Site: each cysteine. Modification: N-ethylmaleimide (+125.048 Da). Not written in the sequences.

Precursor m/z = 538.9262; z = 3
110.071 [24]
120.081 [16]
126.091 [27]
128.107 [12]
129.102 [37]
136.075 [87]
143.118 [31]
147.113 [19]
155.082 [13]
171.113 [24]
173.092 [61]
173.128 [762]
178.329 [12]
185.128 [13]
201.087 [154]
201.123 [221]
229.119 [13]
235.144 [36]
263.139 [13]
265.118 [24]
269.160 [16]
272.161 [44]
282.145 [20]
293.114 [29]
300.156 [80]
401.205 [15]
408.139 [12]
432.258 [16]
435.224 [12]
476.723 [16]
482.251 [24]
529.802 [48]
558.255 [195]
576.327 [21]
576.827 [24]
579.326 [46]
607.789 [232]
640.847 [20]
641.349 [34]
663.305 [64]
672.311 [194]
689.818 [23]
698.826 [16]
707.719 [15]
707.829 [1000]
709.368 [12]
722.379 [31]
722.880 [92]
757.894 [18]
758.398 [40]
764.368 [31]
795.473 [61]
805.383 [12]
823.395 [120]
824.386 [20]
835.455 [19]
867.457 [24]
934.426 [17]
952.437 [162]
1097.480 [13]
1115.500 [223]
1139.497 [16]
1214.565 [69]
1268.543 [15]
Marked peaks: y1 +K (147.113); y3 +RE (432.258); y4 +F (579.326); y6 +DE (823.395); y7 +E (952.437); y7 2+ (476.723); y8 +Y (1115.500); y8 2+ (558.255); y9 +V (1214.565); y9 2+ (607.789); y10 2+ +E (672.311); y11 2+ +A (707.829); y12 2+ +L (764.368); b2 +SL (201.123); b3 +A (272.161); b4 +E (401.205); y1-H2O (129.102); y6-H2O (805.383); y7-H2O (934.426); y10-H2O 2+ (663.305); y11-H2O 2+ (698.826); a2 (173.128); int(AE-CO) (173.092); int(LA) (185.128); int(AE) (201.087); int(EV) (229.119); int(VY-CO) (235.144); int(VY) (263.139); int(YE-CO) (265.118); int(AEV-H2O) (282.145); int(YE) (293.114); int(AEV) (300.156); int(YED) (408.139); imm. F (120.081); imm. Y (136.075)
Suggested sequence: SLAEVYEDEFREK, confident
PTMs: none | Molecular formula: C71H107N17O26 | Mass error: -0.3 ppm | Share of listed intensity explained: 85% | Backbone bonds with an ion: 10 of 12 | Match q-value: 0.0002 | Neutral mass: 1613.757 Da | Order not fixed by the main ion series: D8-E9, R11-E12

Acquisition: Species in the dataset: Yarrowia lipolytica and Rhodotorula toruloides. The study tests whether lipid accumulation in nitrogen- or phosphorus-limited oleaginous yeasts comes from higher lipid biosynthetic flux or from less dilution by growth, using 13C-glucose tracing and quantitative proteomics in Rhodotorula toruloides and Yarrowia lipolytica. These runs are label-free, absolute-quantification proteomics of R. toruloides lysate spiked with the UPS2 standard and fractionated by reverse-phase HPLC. The sample: strain: IFO0880; material: cells; method: label-free data-dependent acquisition, Orbitrap Fusion Lumos. Enzyme used for proteolysis: trypsin. Fragmentation type: HCD.